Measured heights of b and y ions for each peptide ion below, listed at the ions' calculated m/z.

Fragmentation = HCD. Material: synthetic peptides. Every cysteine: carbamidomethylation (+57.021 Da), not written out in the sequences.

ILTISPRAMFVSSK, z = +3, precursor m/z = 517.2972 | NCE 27
(662.358,100.00) "y12(2+)", (718.900,25.34) "y13(2+)", (611.834,10.24) "y11(2+)", (227.175,9.70) "b2", (555.292,8.87) "y10(2+)"
(321.177,2.26) "y3", (511.776,2.16) "y9(2+)", (234.145,1.53) "y2", (147.113,1.49) "y1", (328.223,1.42) "b3"
(1109.577,1.07) "y10", (420.245,0.44) "y4", (1022.545,0.39) "y9", (702.389,0.16) "b13(2+)", (567.314,0.15) "y5"

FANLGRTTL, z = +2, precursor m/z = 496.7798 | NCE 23
(774.447,100.00) "y7", (547.320,96.83) "y5", (219.113,56.20) "b2", (333.156,44.90) "b3", (660.404,35.25) "y6"
(845.484,22.42) "y8", (387.727,18.85) "y7(2+)", (446.240,12.19) "b4", (431.233,9.12) "b8(2+)", (861.458,6.97) "b8"
(132.102,6.79) "y1", (760.410,5.16) "b7", (233.150,4.63) "y2", (490.298,3.91) "y4", (659.362,3.91) "b6"
(423.246,3.62) "y8(2+)", (380.709,1.64) "b7(2+)", (330.706,1.47) "y6(2+)", (503.261,1.11) "b5", (334.197,1.03) "y3"
(330.185,0.30) "b6(2+)"

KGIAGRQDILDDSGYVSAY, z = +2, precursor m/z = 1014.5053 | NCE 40
(826.453,100.00) "b8", (182.081,78.08) "y1", (1167.648,37.28) "b11", (641.841,34.38) "b12(2+)", (253.118,29.17) "y2"
(713.868,28.71) "b14(2+)", (584.328,25.37) "b11(2+)", (939.537,24.73) "b9", (1282.675,21.74) "b12", (470.272,19.97) "b9(2+)"
(526.814,19.36) "b10(2+)", (186.124,16.83) "b2", (1426.729,15.34) "b14", (1052.621,14.78) "b10", (583.367,14.33) "b6"
(370.245,13.92) "b4", (299.208,13.59) "b3", (685.357,11.82) "b13(2+)", (795.400,9.97) "b15(2+)", (711.426,6.65) "b7"
(340.150,6.26) "y3"

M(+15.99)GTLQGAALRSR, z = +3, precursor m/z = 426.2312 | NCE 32
(486.291,100.00) "y9(2+)", (429.749,95.12) "y8(2+)", (365.720,76.22) "y7(2+)", (565.325,64.94) "y11(2+)", (536.815,36.38) "y10(2+)"
(205.064,23.38) "b2", (730.432,8.91) "y7", (175.119,7.40) "y1", (262.151,5.64) "y2", (337.209,5.56) "y6(2+)"
(301.690,5.44) "y5(2+)", (306.112,4.10) "b3", (858.490,2.94) "y8", (602.373,2.60) "y5", (266.172,1.55) "y4(2+)"
(673.410,1.05) "y6"

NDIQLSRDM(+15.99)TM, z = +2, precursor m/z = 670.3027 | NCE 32
(230.077,100.00) "b2", (997.444,60.69) "y8", (869.386,60.16) "y7", (343.161,54.98) "b3", (756.302,53.66) "y6"
(1110.528,15.03) "y9", (251.106,12.70) "y2", (471.220,9.06) "b4", (150.058,7.35) "y1", (669.269,7.18) "y5"
(827.437,6.91) "b7", (942.464,6.56) "b8", (1089.499,4.27) "b9", (584.304,2.70) "b5"

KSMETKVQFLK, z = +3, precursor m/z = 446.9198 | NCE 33
(147.113,100.00) "y1", (634.392,96.29) "y5", (605.829,53.33) "y10(2+)", (535.324,51.41) "y4", (407.265,42.82) "y3"
(863.535,42.27) "y7", (992.578,39.00) "y8", (260.197,34.69) "y2", (762.487,27.49) "y6", (705.360,23.26) "b6"
(562.313,20.81) "y9(2+)", (577.265,20.00) "b5", (432.271,18.23) "y7(2+)", (596.823,11.91) "b10(2+)", (476.217,9.89) "b4"
(216.134,9.03) "b2", (496.792,9.01) "y8(2+)", (402.718,6.71) "b7(2+)", (381.747,6.34) "y6(2+)", (347.175,5.10) "b3"
(932.487,4.95) "b8", (466.747,4.54) "b8(2+)", (540.281,3.29) "b9(2+)", (268.166,2.99) "y4(2+)"

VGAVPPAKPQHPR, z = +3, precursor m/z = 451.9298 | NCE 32
(514.293,100.00) "y9(2+)", (465.767,37.48) "y8(2+)", (228.134,30.88) "b3", (634.342,26.37) "y5", (157.097,17.20) "b2"
(930.527,13.57) "y8", (175.119,12.63) "y1", (833.474,8.27) "y7", (272.172,7.52) "y2", (1027.580,6.03) "y9"
(381.722,6.03) "y6(2+)", (627.857,3.99) "y12(2+)", (762.437,3.59) "y6", (409.231,3.37) "y3", (417.241,3.27) "y7(2+)"

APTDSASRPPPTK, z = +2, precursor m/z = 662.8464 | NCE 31
(627.328,100.00) "y12(2+)", (786.374,52.10) "b8", (539.319,47.61) "y5", (1156.596,33.28) "y11", (940.521,22.40) "y9"
(169.097,18.02) "b2", (1055.548,17.72) "y10", (578.801,16.89) "y11(2+)", (782.452,16.24) "y7", (853.489,13.39) "y8"
(385.172,11.79) "b4", (470.764,7.92) "y9(2+)", (270.145,7.71) "b3", (472.204,6.95) "b5", (589.794,4.66) "b12(2+)"
(147.113,4.34) "y1", (345.213,4.28) "y3", (442.266,4.16) "y4", (528.278,4.03) "y10(2+)", (490.743,3.80) "b10(2+)"
(1178.580,3.42) "b12", (543.241,3.04) "b6", (442.217,3.03) "b9(2+)", (1253.648,2.51) "y12"

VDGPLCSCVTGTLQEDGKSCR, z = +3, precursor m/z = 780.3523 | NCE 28
(929.398,100.00) "y16(2+)", (849.383,88.48) "y15(2+)", (676.317,38.23) "y12(2+)", (805.867,35.38) "y14(2+)", (1062.977,22.96) "y19(2+)"
(725.851,22.33) "y13(2+)", (985.940,21.40) "y17(2+)", (851.368,20.83) "y7", (979.426,20.63) "y8", (625.793,19.38) "y11(2+)"
(607.298,19.07) "y5", (722.325,15.56) "y6", (422.182,13.51) "y3", (1250.579,13.10) "y11", (1351.627,12.99) "y12"
(1120.491,12.35) "y20(2+)", (1034.466,11.98) "y18(2+)", (215.103,10.84) "b2", (482.261,9.44) "b5", (272.124,8.64) "b3"
(546.759,7.87) "y9(2+)", (490.217,7.49) "y8(2+)", (1092.510,7.46) "y9", (642.292,6.31) "b6", (597.283,6.27) "y10(2+)"
(175.119,6.22) "y1", (304.153,5.70) "y5(2+)", (988.423,5.08) "b9", (1193.558,4.01) "y10", (426.187,3.81) "y7(2+)"
(369.177,3.76) "b4", (1450.695,3.34) "y13", (361.666,2.87) "y6(2+)", (889.354,2.75) "b8", (550.277,2.47) "y4"
(335.150,1.65) "y2"

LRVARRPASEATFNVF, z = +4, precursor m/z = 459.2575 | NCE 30
(523.958,100.00) "b14(3+)", (166.086,79.74) "y1", (785.434,38.89) "b14(2+)", (436.921,29.61) "b12(3+)", (485.944,22.05) "b13(3+)"
(728.413,20.35) "b13(2+)", (654.878,5.98) "b12(2+)", (556.981,3.35) "b15(3+)", (403.239,3.17) "b11(3+)", (265.155,3.06) "y2"
(604.355,3.04) "b11(2+)", (574.313,2.56) "y15(3+)", (568.836,2.20) "b10(2+)", (379.560,1.48) "b10(3+)", (522.279,1.19) "y14(3+)"

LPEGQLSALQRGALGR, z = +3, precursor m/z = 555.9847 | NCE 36
(663.884,100.00) "y13(2+)", (728.405,89.60) "y14(2+)", (776.931,32.20) "y15(2+)", (571.344,25.88) "y11(2+)", (514.802,22.24) "y10(2+)"
(635.373,10.25) "y12(2+)", (471.286,5.50) "y9(2+)", (211.144,5.35) "b2", (473.283,4.60) "y5", (175.119,4.07) "y1"
(435.767,1.78) "y8(2+)", (340.187,1.76) "b3", (525.267,1.68) "b5", (232.140,1.66) "y2", (345.224,1.14) "y3"
(379.225,1.03) "y7(2+)", (416.262,0.76) "y4", (1028.596,0.75) "y10", (315.196,0.36) "y6(2+)", (796.420,0.34) "b8"

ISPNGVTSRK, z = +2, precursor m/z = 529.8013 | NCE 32
(429.743,100.00) "y8(2+)", (473.259,24.98) "y9(2+)", (858.479,18.14) "y8", (647.383,13.76) "y6", (761.426,10.65) "y7"
(491.294,9.33) "y4", (201.123,6.34) "b2", (381.217,4.88) "y7(2+)", (590.362,3.48) "y5", (147.113,2.90) "y1"
(945.511,2.02) "y9", (390.246,1.25) "y3", (469.241,1.07) "b5"